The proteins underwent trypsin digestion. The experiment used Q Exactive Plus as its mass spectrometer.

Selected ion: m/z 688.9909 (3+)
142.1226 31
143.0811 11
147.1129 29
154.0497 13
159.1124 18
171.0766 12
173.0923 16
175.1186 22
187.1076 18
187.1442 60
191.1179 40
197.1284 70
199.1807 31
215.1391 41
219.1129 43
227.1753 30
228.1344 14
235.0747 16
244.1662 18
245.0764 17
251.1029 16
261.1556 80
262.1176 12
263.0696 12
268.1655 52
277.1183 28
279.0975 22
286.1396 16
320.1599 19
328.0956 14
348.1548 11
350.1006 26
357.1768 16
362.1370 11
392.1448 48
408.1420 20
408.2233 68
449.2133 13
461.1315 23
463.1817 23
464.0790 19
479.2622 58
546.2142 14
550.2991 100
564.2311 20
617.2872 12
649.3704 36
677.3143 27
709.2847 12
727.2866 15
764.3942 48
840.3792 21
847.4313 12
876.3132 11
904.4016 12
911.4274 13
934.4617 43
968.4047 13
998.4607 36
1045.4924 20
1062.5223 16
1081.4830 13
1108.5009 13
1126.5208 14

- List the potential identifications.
    ITAFEDYVQSM(+15.99)DVAAFNK | high, 99%

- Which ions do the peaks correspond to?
  internal-AA 143.0811, y1 147.1129, internal-TA 173.0923, a2 187.1442, internal-AF-CO 191.1179, b2-H2O 197.1284, b2 215.1391, internal-AF 219.1129, internal-VQ 228.1344, internal-SM(+15.99) 235.0747, internal-ED 245.0764, internal-DY-CO 251.1029, y2 261.1556, internal-FN 262.1176, internal-M(+15.99)D 263.0696, b3-H2O 268.1655, internal-FE 277.1183, internal-DY 279.0975, internal-DVA 286.1396, internal-TAF 320.1599, internal-AFE 348.1548, internal-SM(+15.99)D 350.1006, internal-DVAA 357.1768, internal-M(+15.99)DV 362.1370, internal-FED 392.1448, internal-EDY 408.1420, y3 408.2233, internal-AFED 463.1817, y4 479.2622, y5 550.2991, y6 649.3704, b6 677.3143, y7 764.3942, b7 840.3792, y8-CH4SO 847.4313, y8 911.4274, y9-CH4SO 934.4617, y9 998.4607, y10-CH4SO 1062.5223, y10-H2O 1108.5009, y10 1126.5208

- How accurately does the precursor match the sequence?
  Referenced to the computed m/z of 688.9909, the error is -0.1 ppm.

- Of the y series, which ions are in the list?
  y1, y2, y3, y4, y5, y6, y7, y8, y9 and y10.

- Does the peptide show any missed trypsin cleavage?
  No missed cleavages.